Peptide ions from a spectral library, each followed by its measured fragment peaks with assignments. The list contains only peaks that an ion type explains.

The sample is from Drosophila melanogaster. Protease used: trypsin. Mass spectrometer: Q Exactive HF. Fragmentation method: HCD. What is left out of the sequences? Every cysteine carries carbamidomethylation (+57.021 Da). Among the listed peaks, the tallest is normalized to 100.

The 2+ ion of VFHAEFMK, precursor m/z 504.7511
72.081 ... 61% <imm(V)>
84.045 ... 4% <imm(E-H2O)>
84.081 ... 47% <imm(K-NH3)>
104.053 ... 32% <imm(M)>
110.072 ... 80% <imm(H)>
120.081 ... 100% <imm(F)>
129.102 ... 60% <y1-H2O>
130.086 ... 56% <y1-NH3>
147.113 ... 67% <y1>
181.110 ... 4% <int(HA-CO)>
201.089 ... 3% <int(AE)>
209.103 ... 28% <int(HA)>
219.149 ... 57% <a2>
247.143 ... 4% <b2>
257.140 ... 4% <int(FH-CO)>
260.141 ... 3% <y2-H2O>
278.153 ... 24% <y2>
285.134 ... 23% <int(FH)>
320.135 ... 16% <int(HAE-H2O)>
338.145 ... 18% <int(HAE)>
348.156 ... 15% <int(AEF)>
356.169 ... 3% <int(FHA)>
366.193 ... 4% <b3-H2O>
381.683 ... 93% <y6^2+>
384.204 ... 18% <b3>
425.222 ... 16% <y3>
455.219 ... 28% <y7^2+>
485.213 ... 35% <int(FHAE)>
536.252 ... 5% <y4-H2O>
554.263 ... 18% <y4>
584.278 ... 17% <b5>
625.302 ... 57% <y5>
731.354 ... 13% <b6>
744.348 ... 3% <y6-H2O>
762.359 ... 38% <y6>
909.422 ... 5% <y7>
ID confidence: 99%